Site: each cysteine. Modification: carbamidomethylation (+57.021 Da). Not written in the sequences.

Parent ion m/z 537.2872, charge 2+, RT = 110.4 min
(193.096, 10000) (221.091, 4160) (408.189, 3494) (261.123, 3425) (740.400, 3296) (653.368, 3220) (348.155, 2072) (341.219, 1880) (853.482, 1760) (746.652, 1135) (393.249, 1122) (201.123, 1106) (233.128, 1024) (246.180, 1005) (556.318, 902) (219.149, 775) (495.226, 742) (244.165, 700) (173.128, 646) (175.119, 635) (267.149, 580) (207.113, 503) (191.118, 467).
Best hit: GYISPYFVK - 0.99
Chemical formula: C54H76N10O13 | Precursor mass error: +0.5 ppm | Intensity explained: 85% | Backbone bonds with an ion: 6 of 8 | Precursor neutral mass: 1072.560 Da | Order not fixed by the main ion series: G1-Y2, V8-K9
Peak identities:
193.10  a2
221.09  b2
408.19  internal-PYF
261.12  internal-PY
740.40  y6
653.37  y5
348.16  internal-SPY
853.48  y7
393.25  y3
201.12  internal-IS
233.13  internal-PY-CO
246.18  y2
556.32  y4
495.23  internal-SPYF
173.13  internal-IS-CO

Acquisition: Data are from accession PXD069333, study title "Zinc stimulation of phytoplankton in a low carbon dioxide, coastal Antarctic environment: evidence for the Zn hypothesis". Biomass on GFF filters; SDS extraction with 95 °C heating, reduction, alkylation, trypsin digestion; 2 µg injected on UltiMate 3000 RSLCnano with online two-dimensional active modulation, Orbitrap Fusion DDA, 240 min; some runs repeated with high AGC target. The proteins had been digested by trypsin. Mass spectrometer: Orbitrap Fusion.